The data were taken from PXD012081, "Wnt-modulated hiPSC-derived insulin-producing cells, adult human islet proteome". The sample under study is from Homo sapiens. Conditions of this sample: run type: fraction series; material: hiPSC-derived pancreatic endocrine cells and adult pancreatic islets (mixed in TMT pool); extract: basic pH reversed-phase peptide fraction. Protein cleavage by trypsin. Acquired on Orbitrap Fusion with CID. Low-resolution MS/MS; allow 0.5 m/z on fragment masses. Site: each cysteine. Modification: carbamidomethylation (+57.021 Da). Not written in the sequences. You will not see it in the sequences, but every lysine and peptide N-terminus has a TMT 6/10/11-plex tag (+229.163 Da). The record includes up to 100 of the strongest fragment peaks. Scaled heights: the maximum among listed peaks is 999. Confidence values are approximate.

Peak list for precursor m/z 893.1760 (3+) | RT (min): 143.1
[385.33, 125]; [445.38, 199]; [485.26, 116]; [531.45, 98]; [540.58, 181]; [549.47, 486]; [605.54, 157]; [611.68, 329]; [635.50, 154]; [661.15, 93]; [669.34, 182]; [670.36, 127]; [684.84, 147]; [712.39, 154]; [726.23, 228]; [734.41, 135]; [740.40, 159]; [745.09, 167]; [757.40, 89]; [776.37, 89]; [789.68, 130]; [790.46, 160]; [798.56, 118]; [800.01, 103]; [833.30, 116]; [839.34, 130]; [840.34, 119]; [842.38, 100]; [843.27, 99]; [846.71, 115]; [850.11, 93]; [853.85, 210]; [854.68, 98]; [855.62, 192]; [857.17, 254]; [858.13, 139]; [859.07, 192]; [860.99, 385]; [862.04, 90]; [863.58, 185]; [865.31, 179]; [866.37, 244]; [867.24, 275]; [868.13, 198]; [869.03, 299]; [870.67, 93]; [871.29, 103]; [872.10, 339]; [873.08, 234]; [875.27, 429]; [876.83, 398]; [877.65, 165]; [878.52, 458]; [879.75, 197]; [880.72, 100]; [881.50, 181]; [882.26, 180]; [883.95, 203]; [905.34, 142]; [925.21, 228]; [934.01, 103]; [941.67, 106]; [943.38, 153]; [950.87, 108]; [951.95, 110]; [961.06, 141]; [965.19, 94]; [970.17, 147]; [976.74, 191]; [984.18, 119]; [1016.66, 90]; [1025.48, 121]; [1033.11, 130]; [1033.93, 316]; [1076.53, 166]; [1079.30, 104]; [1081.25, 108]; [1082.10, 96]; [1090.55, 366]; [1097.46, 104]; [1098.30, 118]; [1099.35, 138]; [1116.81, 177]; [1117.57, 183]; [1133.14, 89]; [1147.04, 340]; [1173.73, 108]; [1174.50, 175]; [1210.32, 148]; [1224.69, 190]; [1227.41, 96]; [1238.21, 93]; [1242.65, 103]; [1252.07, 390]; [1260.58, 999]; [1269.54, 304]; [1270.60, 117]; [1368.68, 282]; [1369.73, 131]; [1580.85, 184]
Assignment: TGGPPTQGPGMVVGDELKIPIR, 99%
Precursor mass error: +0.9 ppm | Matched intensity: 23% | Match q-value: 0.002 | Source protein: Protein transport protein Sec23B (SEC23B, Q15437)
Ion assignments: 549.47 -> y7(2+) | 876.83 -> y14(2+) | 1252.07 -> b21(2+) | 1090.55 -> b18(2+) | 1147.04 -> b19(2+) | 1269.54 -> y9 | 1368.68 -> y10 | 925.21 -> b8 | 855.62 -> b16(2+) or y5 | 740.40 -> b6 | 605.54 -> b11(2+) | 1210.32 -> b11 | 905.34 -> y15(2+) | 734.41 -> y11(2+) | 1369.73 -> y10 iso1 | 1270.60 -> y9 iso1 | 1097.46 -> y7 | 1079.30 -> b10 | 800.01 -> y12(2+)